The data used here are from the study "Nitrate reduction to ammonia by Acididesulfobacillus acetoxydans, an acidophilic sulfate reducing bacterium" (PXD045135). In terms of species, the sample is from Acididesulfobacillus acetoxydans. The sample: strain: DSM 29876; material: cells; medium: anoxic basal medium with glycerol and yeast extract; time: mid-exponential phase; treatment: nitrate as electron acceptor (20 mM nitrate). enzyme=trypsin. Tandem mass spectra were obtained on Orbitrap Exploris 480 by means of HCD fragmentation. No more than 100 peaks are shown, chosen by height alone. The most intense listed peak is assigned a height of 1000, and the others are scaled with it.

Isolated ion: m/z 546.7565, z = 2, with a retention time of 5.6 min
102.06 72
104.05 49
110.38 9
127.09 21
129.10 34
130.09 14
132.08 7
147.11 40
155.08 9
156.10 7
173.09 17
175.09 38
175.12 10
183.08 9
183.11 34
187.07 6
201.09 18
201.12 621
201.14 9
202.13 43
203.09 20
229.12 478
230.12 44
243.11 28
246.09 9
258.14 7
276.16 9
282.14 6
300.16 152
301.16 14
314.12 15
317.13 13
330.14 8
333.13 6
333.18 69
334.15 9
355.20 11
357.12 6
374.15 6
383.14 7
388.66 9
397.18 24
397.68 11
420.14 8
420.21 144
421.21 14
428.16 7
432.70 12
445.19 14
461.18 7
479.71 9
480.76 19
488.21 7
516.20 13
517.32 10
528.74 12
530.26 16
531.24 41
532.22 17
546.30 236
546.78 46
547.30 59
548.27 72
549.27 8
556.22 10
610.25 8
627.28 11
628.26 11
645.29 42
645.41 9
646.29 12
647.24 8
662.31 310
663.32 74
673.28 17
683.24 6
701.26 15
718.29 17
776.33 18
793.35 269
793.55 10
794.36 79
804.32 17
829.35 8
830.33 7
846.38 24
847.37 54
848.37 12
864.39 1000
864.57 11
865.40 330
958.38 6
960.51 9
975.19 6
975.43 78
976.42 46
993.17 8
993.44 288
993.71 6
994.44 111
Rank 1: VEAMNQSGEK (prob. 0.99)
Modifications: none
Molecular formula: C43H73N13O18S
Error: +6.1 ppm
Backbone bonds with an ion: 8 of 9
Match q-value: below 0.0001
Protein match: Small ribosomal subunit protein uS19 (rpsS, A0A8S0Y1Z7)
Observed mass: 1091.498 Da
Stretches of unproven order: N5-Q6
Peak annotations:
| m/z | ion |
|---|---|
| 102.06 | Imm-E |
| 104.05 | Imm-M |
| 129.10 | y1-H2O |
| 130.09 | y1-NH3 |
| 147.11 | y1 |
| 173.09 | int. EA-CO |
| 175.09 | int. AM-CO |
| 183.08 | int. EA-H2O |
| 187.07 | int. GE |
| 201.09 | int. EA |
| 201.12 | a2 |
| 202.13 | a2 isotope |
| 203.09 | int. AM |
| 229.12 | b2 |
| 230.12 | b2 isotope |
| 243.11 | int. NQ |
| 246.09 | int. MN |
| 258.14 | y2-H2O |
| 276.16 | y2 |
| 282.14 | b3-H2O |
| 300.16 | b3 |
| 301.16 | b3 isotope |
| 317.13 | int. AMN |
| 330.14 | int. NQS |
| 333.18 | y3 |
| 374.15 | int. MNQ |
| 388.66 | y7-NH3²⁺ |
| 397.18 | y7²⁺ |
| 420.21 | y4 |
| 421.21 | y4 isotope |
| 432.70 | y8²⁺ |
| 445.19 | int. AMNQ |
| 530.26 | y5-H2O |
| 531.24 | y5-NH3 |
| 645.29 | y6-NH3 |
| 646.29 | y6-NH3 isotope |
| 662.31 | y6 |
| 663.32 | y6 isotope |
| 776.33 | y7-NH3 |
| 793.35 | y7 |
| 794.36 | y7 isotope |
| 846.38 | y8-H2O |
| 847.37 | y8-NH3 |
| 848.37 | y8-NH3 isotope |
| 864.39 | y8 |
| 865.40 | y8 isotope |
| 975.43 | y9-H2O |
| 976.42 | y9-H2O isotope |
| 993.44 | y9 |
| 994.44 | y9 isotope |